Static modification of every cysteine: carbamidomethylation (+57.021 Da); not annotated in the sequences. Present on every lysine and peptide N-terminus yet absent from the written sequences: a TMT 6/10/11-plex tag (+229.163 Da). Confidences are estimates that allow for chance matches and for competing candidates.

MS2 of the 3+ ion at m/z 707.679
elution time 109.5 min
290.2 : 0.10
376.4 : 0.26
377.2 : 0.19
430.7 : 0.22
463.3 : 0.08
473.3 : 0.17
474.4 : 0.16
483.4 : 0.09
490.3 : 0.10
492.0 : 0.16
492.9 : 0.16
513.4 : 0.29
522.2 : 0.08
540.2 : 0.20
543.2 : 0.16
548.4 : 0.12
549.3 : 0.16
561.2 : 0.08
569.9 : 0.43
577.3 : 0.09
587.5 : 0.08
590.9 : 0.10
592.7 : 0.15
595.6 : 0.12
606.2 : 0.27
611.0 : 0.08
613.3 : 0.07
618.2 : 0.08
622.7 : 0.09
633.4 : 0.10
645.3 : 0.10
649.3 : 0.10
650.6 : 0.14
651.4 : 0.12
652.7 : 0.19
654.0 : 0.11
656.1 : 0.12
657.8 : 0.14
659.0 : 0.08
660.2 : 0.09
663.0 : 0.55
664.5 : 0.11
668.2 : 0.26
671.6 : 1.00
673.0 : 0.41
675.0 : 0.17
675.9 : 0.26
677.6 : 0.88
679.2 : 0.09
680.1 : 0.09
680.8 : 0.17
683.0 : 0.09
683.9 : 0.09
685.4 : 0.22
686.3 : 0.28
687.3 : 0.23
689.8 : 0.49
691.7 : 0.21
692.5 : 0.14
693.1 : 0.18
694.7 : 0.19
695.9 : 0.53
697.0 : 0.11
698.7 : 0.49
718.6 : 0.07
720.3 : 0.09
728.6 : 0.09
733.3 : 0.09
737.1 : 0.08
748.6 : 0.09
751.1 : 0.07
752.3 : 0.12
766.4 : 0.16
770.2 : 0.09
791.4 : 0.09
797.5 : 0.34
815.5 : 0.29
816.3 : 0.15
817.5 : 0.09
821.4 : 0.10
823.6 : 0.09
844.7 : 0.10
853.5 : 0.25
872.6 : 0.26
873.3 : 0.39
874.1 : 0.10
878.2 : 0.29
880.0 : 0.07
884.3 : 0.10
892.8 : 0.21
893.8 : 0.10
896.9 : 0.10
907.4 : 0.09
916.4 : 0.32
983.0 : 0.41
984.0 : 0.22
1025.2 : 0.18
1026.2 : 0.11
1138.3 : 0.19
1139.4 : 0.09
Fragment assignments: y2 (290.2), y4 (540.2), y5 (668.2), y6 (797.5), y10++ (650.6), b3 (649.3), b4 (720.3), b5 (821.4), b6 (878.2), b7++ (513.4), b8++ (569.9), b9++ (663.0), b11++ (791.4), b12++ (873.3), b13++ (916.4), y4-H2O (522.2), y9-H2O++ (613.3)
Shortlist:
1. QYQATGFLWEQYSDR, high
Chemical formula: C94[13C]4H138N23[15N]O29
Calculated monoisotopic mass: 2120.0166 Da
Matched intensity: 21%
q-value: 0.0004
Source protein: Mannosyl-oligosaccharide glucosidase (MOGS, Q13724)
Location: 798-812
Species: Homo sapiens
Measured neutral mass: 2120.015 Da

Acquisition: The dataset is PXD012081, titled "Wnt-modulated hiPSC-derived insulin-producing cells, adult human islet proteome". The biological material was derived from Homo sapiens. The protease here was trypsin. Run on Orbitrap Fusion, fragmented with CID. Fragments were measured at unit resolution, so match them within 0.5 m/z.